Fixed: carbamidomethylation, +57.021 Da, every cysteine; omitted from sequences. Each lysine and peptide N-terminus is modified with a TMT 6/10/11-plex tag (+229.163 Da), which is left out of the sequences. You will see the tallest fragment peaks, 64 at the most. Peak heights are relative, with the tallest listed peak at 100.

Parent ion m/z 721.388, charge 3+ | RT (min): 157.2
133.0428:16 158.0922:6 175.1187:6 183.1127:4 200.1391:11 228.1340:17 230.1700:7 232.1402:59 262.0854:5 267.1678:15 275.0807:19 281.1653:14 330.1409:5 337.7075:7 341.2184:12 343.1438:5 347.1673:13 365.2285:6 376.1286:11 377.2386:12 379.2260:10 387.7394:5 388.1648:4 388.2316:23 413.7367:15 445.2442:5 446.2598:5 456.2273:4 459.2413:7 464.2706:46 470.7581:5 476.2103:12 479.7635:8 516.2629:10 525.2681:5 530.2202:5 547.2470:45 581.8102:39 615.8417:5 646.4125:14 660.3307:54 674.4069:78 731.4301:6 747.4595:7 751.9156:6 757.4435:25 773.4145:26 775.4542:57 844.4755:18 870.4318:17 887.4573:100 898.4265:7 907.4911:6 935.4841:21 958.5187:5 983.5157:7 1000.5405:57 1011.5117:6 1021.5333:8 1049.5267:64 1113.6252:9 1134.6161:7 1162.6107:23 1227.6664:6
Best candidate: FSPLTCNLINLLAEN(deam)GR
Est. probability: 0.99
PTMs: deamidation on N15 | Molecular formula: C92[13C]4H157N24[15N]O29S | Calculated mass: 2161.1404 Da | Share of listed intensity explained: 79% | Backbone bonds with an ion: 15 of 16 | Protein's organism: Felis catus | Stretches of unproven order: P3-L4
Fragment annotation: 133.04 Imm-C(cam) | 158.09 y1-NH3 | 175.12 y1 | 200.14 int NL-CO | 228.13 int NL | 230.17 intact tag | 232.14 y2 | 262.09 int TC | 275.08 int CN | 330.14 y3-NH3 | 341.22 int NLI | 347.17 y3 | 376.13 int TCN | 377.24 b1 | 388.16 int CNL | 446.26 b2-H2O | 464.27 b2 | 476.21 y4 | 530.22 y5-NH3 | 547.25 y5 | 646.41 a4 | 660.33 y6 | 674.41 b4 | 747.46 a5 | 757.44 b5-H2O | 773.41 y7 | 775.45 b5 | 870.43 y8-NH3 | 887.46 y8 | 907.49 a6 | 935.48 b6 | 983.52 y9-NH3 | 1000.54 y9 | 1021.53 a7 | 1049.53 b7 | 1113.63 y10 | 1134.62 a8 | 1162.61 b8 | 1227.67 y11

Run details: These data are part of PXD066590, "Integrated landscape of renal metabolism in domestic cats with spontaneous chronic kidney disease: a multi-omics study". The biological material was derived from Felis catus. Proteolysis: trypsin. Acquired on Orbitrap Fusion Lumos.